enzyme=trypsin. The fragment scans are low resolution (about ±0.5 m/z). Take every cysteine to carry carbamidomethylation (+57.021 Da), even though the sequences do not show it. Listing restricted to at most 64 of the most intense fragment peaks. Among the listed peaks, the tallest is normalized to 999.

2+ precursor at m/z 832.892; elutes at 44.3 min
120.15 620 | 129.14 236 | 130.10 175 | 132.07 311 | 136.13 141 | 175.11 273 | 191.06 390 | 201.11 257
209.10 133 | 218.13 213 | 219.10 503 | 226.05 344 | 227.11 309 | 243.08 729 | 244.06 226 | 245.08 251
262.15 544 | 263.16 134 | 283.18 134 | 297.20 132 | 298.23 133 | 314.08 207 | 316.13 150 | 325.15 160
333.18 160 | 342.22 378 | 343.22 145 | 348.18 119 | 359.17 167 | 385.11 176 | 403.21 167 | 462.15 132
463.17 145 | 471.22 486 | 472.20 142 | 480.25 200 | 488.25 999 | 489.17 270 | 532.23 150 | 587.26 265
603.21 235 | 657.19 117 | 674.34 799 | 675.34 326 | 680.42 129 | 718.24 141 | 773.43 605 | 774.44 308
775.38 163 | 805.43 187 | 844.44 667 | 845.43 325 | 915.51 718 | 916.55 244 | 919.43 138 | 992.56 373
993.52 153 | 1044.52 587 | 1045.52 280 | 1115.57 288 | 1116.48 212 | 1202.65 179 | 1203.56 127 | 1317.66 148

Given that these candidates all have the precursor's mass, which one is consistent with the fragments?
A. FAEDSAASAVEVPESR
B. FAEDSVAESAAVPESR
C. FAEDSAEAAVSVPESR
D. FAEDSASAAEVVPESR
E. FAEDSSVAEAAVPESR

Answer: C

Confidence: 99%
Identified fragments:
y1: 175.11
a2: 191.06
b2-18: 201.11
b2: 219.10
y2-17: 245.08
y2: 262.15
b3: 348.18
b4: 463.17
y4-17: 471.22
y4-17 isotope: 472.20
y4: 488.25
y4 isotope: 489.17
b5-18: 532.23
y5: 587.26
b6-18: 603.21
y6: 674.34
y6 isotope: 675.34
y7: 773.43
y7 isotope: 774.44
y8: 844.44
y8 isotope: 845.43
y9: 915.51
y9 isotope: 916.55
y10: 1044.52
y10 isotope: 1045.52
y11: 1115.57
y11 isotope: 1116.48
y12: 1202.65
y12 isotope: 1203.56
y13: 1317.66